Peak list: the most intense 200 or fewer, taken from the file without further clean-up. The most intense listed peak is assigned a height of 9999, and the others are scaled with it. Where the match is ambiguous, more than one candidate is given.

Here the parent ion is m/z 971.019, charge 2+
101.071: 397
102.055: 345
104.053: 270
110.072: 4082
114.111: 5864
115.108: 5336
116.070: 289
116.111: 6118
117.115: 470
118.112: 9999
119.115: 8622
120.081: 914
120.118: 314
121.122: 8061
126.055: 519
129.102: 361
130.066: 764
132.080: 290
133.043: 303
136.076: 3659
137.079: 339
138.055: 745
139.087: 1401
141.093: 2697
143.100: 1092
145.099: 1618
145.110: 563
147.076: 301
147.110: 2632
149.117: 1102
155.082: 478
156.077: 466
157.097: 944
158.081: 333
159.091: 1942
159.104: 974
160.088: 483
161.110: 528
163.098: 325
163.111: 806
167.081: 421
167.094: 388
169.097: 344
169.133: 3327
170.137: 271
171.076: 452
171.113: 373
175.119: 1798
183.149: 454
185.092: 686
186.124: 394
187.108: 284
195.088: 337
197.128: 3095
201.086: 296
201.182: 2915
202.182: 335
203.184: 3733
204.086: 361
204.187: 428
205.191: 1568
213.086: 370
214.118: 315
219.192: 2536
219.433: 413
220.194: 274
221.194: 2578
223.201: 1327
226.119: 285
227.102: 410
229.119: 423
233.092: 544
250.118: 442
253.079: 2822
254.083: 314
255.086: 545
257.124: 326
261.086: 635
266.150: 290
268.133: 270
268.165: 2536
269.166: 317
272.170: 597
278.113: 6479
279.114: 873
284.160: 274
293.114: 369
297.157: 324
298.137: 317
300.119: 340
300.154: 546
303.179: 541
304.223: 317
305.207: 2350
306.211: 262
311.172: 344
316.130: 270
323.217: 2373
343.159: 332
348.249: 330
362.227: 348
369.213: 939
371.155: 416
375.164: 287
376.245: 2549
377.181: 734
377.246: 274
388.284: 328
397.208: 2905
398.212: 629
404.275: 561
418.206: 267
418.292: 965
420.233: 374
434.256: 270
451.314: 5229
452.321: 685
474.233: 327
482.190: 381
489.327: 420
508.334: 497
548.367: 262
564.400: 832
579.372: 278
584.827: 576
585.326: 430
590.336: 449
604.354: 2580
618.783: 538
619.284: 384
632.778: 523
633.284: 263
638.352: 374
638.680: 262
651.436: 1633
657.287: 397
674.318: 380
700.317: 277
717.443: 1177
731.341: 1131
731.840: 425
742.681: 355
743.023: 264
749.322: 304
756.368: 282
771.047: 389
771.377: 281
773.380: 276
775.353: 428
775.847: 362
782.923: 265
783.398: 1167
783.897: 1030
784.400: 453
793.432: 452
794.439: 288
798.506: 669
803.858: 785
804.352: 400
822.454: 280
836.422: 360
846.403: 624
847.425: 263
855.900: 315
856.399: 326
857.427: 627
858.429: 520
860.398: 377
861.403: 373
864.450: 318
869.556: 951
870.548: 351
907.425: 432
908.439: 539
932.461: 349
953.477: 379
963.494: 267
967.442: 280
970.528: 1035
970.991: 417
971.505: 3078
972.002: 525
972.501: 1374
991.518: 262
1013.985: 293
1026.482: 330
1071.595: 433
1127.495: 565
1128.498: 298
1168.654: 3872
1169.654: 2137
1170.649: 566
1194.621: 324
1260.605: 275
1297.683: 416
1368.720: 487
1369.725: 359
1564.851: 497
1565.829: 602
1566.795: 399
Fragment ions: 118.112: reporter | 119.115: reporter | 121.122: reporter | 278.113: b2 | 116.111: reporter | 114.111: reporter | 115.108: reporter | 451.314: y1 | 1168.654: y8 | 136.076: Imm-Y | 397.208: int(PVAE) | 268.165: int(PVA) | 1169.654: y8 M+1 | 651.436: y3 | 869.556: y5 | 279.114: b2 M+1 | 564.400: y2 | 377.181: b3 | 452.321: y1 M+1 | 798.506: y4 | 261.086: b2-NH3 | 398.212: int(PVAE) M+1 | 584.827: y8²⁺ | 1170.649: y8 M+2 | 300.154: int(VAE) | 1564.851: y12 | 1368.720: y10 | 117.115: reporter | 250.118: a2 | 1071.595: y7 | 585.326: y8²⁺ M+1 | 1297.683: y9 | 371.155: int(PSDA) | 1369.725: y10 M+1 | 102.055: Imm-E | 311.172: int(NVP) | 300.119: int(PSD) | 137.079: Imm-Y M+1 | 474.233: b4 | 269.166: int(PVA) M+1 | 298.137: int(AEP) | 120.118: reporter | 756.368: b7-NH3 | 773.380: b7 | 782.923: y12²⁺
Best candidate: YNVPVAEPSDAFSLK[iTRAQ8plex]
Match confidence: near certain, 99%
Formula: C82[13C]7H137N20[15N]O27
Calculated monoisotopic mass: 1940.0198 Da
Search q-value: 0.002
Measured neutral mass: 1940.023 Da

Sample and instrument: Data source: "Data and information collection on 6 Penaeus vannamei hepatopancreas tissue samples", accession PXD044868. The sample analysed here came from Penaeus vannamei. The sample: material: hepatopancreas; treatment: white spot syndrome virus infection; time: 12 h post infection. The proteins were cleaved with trypsin. Acquisition was done on Q Exactive HF.